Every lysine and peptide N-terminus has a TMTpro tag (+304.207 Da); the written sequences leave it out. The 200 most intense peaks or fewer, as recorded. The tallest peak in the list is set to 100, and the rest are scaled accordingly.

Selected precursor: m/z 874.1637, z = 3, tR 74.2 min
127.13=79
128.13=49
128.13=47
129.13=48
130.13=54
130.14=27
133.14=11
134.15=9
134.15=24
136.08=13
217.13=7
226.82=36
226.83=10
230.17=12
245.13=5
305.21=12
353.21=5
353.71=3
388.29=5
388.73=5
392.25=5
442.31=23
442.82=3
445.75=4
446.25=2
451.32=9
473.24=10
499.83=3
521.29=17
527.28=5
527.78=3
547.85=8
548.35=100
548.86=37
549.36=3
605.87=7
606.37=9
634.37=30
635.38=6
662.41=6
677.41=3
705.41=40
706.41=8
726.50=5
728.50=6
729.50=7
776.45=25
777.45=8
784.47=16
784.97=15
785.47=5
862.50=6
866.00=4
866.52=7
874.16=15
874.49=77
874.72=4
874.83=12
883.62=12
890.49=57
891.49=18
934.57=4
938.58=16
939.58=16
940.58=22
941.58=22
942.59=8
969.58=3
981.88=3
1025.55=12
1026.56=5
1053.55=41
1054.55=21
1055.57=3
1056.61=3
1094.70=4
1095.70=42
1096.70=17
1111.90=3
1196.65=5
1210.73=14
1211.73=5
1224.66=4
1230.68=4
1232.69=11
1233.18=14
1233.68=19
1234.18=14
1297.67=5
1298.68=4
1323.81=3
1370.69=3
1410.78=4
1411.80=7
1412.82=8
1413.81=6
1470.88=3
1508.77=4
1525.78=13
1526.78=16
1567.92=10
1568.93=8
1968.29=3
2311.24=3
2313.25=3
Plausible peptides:
1) SELAANYPFIDPDKK (99%)
PTMs: only the fixed ones
Elemental formula: C102[13C]21H193N21[15N]6O34
Error: -1.4 ppm
Share of listed intensity explained: 72%
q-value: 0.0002
Observed mass: 2619.469 Da
Stretches of unproven order: none
Ions assigned:
451.32  y(1)
883.62  y(2)
442.31  y(2)(2+)
499.83  y(3)(2+)
1095.70  y(4)
548.35  y(4)(2+)
1210.73  y(5)
605.87  y(5)(2+)
1323.81  y(6)
662.41  y(6)(2+)
1470.88  y(7)
1567.92  y(8)
784.47  y(8)(2+)
866.00  y(9)(2+)
392.25  b(1)
521.29  b(2)
634.37  b(3)
705.41  b(4)
776.45  b(5)
890.49  b(6)
1053.55  b(7)
1297.67  b(9)
1525.78  b(11)
606.37  a(3)
677.41  a(4)
862.50  a(6)
1025.55  a(7)
874.16  prec(3+)
217.13  int PF-CO
245.13  int PF
473.24  int PFID
136.08  imm. Y
305.21  cleaved tag
127.13  tag reporter
128.13  tag reporter
128.13  tag reporter
129.13  tag reporter
130.13  tag reporter
130.14  tag reporter
133.14  tag reporter
134.15  tag reporter
134.15  tag reporter
442.82  y(2)(2+) 13C
548.86  y(4)(2+) 13C
549.36  y(4)(2+) 13C2
635.38  b(3) 13C
706.41  b(4) 13C
777.45  b(5) 13C
784.97  y(8)(2+) 13C
785.47  y(8)(2+) 13C2
891.49  b(6) 13C
1026.56  a(7) 13C
1054.55  b(7) 13C
1096.70  y(4) 13C
1211.73  y(5) 13C
1298.68  b(9) 13C
1526.78  b(11) 13C
1568.93  y(8) 13C

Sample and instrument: Proteolytic enzyme: trypsin. MS instrument: Orbitrap Fusion Lumos.